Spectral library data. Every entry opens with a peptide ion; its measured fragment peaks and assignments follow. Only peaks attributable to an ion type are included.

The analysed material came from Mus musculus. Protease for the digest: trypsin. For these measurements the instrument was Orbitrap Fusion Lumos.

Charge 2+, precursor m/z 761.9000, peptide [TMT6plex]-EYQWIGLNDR
136.076 = 20 imm(Y)
158.093 = 5 y1-17
159.092 = 24 imm(W)
175.119 = 24 y1
230.171 = 100 cleaved tag
331.219 = 15 a1
359.214 = 15 b1
522.277 = 8 b2
574.294 = 4 y5
622.341 = 4 a3
650.336 = 15 b3
808.419 = 5 a4
836.417 = 7 b4
1006.520 = 5 b6
1164.580 = 4 y9
Estimated confidence: high, 99%